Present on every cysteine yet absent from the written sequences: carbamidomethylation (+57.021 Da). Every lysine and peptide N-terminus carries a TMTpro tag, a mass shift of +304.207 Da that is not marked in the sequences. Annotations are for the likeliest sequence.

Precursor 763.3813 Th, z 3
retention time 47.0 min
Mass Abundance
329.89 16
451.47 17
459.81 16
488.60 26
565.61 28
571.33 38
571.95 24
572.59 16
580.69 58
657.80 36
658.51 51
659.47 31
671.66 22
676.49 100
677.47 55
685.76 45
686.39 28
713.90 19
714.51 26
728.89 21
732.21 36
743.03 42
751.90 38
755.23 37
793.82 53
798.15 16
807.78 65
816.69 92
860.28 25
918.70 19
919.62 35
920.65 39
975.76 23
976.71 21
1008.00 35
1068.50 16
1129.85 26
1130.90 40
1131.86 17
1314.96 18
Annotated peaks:
- 329.89: b3(2+)
- 459.81: b5(2+)
- 488.60: b6(2+)
- 565.61: y10(2+)
- 571.33: b2
- 580.69: b8(2+)
- 657.80: y12(2+)
- 658.51: b3
- 676.49: y6
- 677.47: y6 isotope
- 685.76: b10(2+)
- 713.90: b11(2+)
- 798.15: b12-H2O(2+)
- 918.70: b5
- 919.62: y8
- 975.76: b6
- 1129.85: y10
Shortlist:
1. EHSPYGPSPLGWPSSETR, 0.99
Explained intensity: 44%
Bonds covered: 8 of 17
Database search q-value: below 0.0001
Taxon: Homo sapiens

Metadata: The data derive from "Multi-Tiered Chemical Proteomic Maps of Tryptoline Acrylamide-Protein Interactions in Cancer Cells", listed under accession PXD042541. Source organism: Homo sapiens. Sample details: strain: Ramos; material: cells. The proteins were cleaved with trypsin. These are CID spectra. Fragment tolerance: 0.5 m/z.